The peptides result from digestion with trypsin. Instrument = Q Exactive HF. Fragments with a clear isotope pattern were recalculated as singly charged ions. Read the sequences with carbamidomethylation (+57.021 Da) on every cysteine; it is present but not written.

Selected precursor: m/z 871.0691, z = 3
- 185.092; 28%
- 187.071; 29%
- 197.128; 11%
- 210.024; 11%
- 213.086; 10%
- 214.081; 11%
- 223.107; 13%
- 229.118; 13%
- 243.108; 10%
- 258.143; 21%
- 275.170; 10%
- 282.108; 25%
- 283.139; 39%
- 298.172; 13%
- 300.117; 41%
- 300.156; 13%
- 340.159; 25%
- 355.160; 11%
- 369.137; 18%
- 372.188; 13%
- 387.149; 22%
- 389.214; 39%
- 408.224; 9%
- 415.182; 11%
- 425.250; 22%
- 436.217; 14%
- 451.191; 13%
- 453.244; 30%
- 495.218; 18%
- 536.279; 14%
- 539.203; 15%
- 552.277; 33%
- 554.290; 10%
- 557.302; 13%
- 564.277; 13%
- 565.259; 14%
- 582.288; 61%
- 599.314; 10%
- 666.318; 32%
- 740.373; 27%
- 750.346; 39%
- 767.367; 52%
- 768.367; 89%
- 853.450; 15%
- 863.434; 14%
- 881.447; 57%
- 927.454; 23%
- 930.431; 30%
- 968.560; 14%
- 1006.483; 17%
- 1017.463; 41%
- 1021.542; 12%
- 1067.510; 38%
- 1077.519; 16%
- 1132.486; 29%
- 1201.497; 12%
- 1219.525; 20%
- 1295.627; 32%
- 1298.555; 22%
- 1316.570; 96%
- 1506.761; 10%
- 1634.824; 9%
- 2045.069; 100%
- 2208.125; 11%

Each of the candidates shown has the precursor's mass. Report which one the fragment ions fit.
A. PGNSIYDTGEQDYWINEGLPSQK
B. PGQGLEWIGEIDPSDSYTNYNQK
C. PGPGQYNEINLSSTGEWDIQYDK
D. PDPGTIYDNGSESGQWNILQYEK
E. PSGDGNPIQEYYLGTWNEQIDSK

Candidate B: PGQGLEWIGEIDPSDSYTNYNQK.

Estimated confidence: very high
Interpreted peaks:
  185.092 int PS
  187.071 int GE
  213.086 int DP
  229.118 int ID
  243.108 int NQ
  258.143 y2-NH3
  275.170 y2
  282.108 int DPS-H2O
  283.139 b3
  300.117 int DPS
  300.156 int GLE
  340.159 b4
  372.188 y3-NH3
  387.149 int PSDS
  389.214 y3
  415.182 int GEID
  425.250 a5
  436.217 b5-NH3
  453.244 b5
  552.277 y4
  554.290 a6
  564.277 b6-H2O
  565.259 b6-NH3
  582.288 b6
  666.318 y5
  740.373 a7
  750.346 b7-H2O
  767.367 y6
  768.367 b7
  853.450 a8
  863.434 b8-H2O
  881.447 b8
  930.431 y7
  1017.463 y8
  1067.510 b10
  1132.486 y9
  1201.497 y10-H2O
  1219.525 y10
  1295.627 b12
  1298.555 y11-H2O
  1316.570 y11